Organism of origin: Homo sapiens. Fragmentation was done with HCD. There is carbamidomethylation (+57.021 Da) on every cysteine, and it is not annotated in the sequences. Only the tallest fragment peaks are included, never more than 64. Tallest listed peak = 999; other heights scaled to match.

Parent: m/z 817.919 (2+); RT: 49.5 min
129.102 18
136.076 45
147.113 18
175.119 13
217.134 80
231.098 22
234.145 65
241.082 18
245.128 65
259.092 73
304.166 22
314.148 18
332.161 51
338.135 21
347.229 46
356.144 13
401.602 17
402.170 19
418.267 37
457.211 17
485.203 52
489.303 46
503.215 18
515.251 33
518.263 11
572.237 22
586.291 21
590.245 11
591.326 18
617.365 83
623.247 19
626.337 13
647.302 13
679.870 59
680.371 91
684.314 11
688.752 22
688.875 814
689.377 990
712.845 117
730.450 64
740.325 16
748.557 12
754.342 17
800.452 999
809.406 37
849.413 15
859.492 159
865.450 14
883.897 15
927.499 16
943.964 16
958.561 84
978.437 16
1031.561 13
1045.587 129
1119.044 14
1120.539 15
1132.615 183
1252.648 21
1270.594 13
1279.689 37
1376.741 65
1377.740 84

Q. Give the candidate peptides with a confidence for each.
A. EEPFSSVEIQAALSK
Chance of being right: 99%

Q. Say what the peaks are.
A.
y1 +K: 147.113
y2 +S: 234.145
y3 +L: 347.229
y4 +A: 418.267
y5 +A: 489.303
y6 +Q: 617.365
y7 +I: 730.450
y8 +E: 859.492
y9 +V: 958.561
y10 +S: 1045.587
y11 +S: 1132.615
y12 +F: 1279.689
y13 +P: 1376.741
y13++: 688.875
b2 +EE: 259.092
b3 +P: 356.144
b4 +F: 503.215
b5 +S: 590.245
y1-H2O: 129.102
y13-H2O++: 679.870
b2-H2O: 241.082
b3-H2O: 338.135
b4-H2O: 485.203
b5-H2O: 572.237
b12-H2O: 1270.594
a2: 231.098
p-NH3++: 809.406
PF-CO internal: 217.134
PF internal: 245.128
PFS-H2O internal: 314.148
PFS internal: 332.161
PFSSV internal: 518.263
PFSSVE internal: 647.302
y13-H2O++ iso1: 680.371
y13++ iso1: 689.377
y13 iso1: 1377.740